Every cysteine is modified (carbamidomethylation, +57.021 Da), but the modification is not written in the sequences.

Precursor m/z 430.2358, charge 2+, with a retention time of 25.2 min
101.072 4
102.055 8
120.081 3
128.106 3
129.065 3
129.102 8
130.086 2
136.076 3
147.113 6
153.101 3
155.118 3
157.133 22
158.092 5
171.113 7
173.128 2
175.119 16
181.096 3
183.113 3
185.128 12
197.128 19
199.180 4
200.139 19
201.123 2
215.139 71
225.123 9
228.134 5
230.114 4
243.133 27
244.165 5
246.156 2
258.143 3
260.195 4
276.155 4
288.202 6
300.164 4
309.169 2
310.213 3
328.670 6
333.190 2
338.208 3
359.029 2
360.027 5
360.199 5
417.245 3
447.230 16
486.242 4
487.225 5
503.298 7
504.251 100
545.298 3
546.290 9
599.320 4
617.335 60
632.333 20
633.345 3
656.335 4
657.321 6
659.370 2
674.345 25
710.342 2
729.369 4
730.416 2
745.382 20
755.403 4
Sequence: ELLGSNAR (high, 99%)
Modifications: none | Formula: C35H62N12O13 | Share of listed intensity explained: 56% | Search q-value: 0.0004 | Order not fixed by the main ion series: none
Peak labels: 175.119 = y1+; 246.156 = y2+; 360.199 = y3+; 447.230 = y4+; 504.251 = y5+; 617.335 = y6+; 309.169 = y6++; 730.416 = y7+; 243.133 = b2+; 158.092 = y1-NH3+; 486.242 = y5-H2O+; 487.225 = y5-NH3+; 599.320 = y6-H2O+; 300.164 = y6-H2O++; 225.123 = b2-H2O+; 338.208 = b3-H2O+; 102.055 = a1+; 215.139 = a2+; 171.113 = internal LG; 258.143 = internal LGS

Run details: This one is from Marchantia polymorpha. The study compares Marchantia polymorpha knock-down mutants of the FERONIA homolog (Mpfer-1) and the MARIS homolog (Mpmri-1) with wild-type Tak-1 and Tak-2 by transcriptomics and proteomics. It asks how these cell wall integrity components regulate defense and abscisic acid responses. Sample details: run type: fraction series; material: thallus with rhizoids; pooled conditions: Tak-1, Tak-2, Mpfer-1, Mpmri-1; extract: strong cation exchange fractionation; fraction: SCX fraction 5. The digesting enzyme was trypsin. The fragmentation method was HCD, and the measurements were made on Q Exactive Plus.